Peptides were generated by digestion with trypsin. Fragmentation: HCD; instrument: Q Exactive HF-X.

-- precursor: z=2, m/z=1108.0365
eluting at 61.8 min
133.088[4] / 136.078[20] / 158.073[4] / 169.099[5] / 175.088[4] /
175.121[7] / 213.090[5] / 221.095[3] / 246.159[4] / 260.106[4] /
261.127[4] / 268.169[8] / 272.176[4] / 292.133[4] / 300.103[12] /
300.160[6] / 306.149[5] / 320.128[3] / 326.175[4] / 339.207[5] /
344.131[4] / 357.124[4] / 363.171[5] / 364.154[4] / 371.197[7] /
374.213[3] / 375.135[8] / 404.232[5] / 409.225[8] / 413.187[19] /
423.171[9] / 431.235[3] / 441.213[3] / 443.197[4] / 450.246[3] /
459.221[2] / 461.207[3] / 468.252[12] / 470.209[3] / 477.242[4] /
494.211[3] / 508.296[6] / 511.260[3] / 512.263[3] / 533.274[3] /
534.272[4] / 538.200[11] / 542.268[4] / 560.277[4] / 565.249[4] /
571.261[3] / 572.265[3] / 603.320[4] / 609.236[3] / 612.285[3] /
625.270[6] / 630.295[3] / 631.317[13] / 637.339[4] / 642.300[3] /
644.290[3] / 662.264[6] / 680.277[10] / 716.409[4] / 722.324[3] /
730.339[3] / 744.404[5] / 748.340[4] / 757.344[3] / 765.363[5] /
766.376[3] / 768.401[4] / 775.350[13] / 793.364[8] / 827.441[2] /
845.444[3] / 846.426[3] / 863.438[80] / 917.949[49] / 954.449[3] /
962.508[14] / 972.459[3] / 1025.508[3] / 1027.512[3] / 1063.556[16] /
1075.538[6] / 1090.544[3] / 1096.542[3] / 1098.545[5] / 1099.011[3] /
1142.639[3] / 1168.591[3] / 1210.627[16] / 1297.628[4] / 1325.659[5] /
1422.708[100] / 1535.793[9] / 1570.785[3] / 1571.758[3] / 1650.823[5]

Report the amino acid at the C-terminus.
The residue is arginine (R).

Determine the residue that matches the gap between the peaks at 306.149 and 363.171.
Gap of 57.022 observed, consistent with residue mass 57.021 for glycine (G).

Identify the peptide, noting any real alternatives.
1) AAYGW(ox)DLPDFTVPEEVYAR 0.90

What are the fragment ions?
y1 175.12, y2 246.16, y3 409.23, y4 508.30, y5 637.34, y7 863.44, y8 962.51, y9 1063.56, y10 1210.63, y11 1325.66, y12 1422.71, y13 1535.79, y13++ 768.40, y14 1650.82, b3 306.15, b4 363.17, b5 565.25, b6 680.28, b7 793.36, y15-H2O++ 917.95, b6-H2O 662.26, b7-H2O 775.35, a7 765.36, int(PD) 213.09, int(YG) 221.10, int(GW(ox)) 260.11, int(AYG) 292.13, int(DLP) 326.18, int(DFT) 364.15, int(GW(ox)D) 375.14, int(YGW(ox)) 423.17, int(PDFT) 461.21, int(AYGW(ox)) 494.21, int(YGW(ox)D) 538.20, int(PDFTV) 560.28, imm(Y) 136.08

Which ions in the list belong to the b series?
b3, b4, b5, b6 and b7.

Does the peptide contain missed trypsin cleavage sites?
The peptide contains none.

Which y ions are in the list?
y1, y2, y3, y4, y5, y7, y8, y9, y10, y11, y12, y13 and y14.